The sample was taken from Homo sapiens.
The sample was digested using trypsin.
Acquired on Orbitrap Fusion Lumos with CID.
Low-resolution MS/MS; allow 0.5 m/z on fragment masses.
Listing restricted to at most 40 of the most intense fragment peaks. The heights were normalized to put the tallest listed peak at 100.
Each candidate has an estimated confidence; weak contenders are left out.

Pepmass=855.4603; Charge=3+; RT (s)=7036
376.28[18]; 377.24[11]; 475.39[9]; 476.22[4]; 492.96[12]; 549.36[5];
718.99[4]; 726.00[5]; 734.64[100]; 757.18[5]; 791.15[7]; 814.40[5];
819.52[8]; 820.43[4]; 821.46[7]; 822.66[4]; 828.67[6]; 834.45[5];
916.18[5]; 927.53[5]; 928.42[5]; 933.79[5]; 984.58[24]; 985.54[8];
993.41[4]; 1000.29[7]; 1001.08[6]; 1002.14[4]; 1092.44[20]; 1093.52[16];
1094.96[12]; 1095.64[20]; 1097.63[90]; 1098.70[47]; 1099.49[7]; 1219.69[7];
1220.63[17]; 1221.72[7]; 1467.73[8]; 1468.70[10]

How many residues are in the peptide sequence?
Its length is 18 residues.

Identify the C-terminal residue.
K, lysine.

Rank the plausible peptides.
(tmt)-LDVEQLGIPEQEYSC(cam)VVK(tmt) [0.99]

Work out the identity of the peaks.
376.28 -> y1, 475.39 -> y2, 492.96 -> y6(2+) or b7(2+), 549.36 -> b8(2+), 734.64 -> y10(2+) or y4, 814.40 -> b5, 819.52 -> y12(2+), 821.46 -> y5, 822.66 -> y5+i, 916.18 -> b14(2+), 927.53 -> b6, 984.58 -> y6 or b7, 1094.96 -> b17(2+), 1097.63 -> b8, 1098.70 -> b8+i, 1467.73 -> y10

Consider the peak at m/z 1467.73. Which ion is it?
m/z 1467.73 is identified as y10, representing the last 10 residues (PEQEYSCVVK), charge 1+.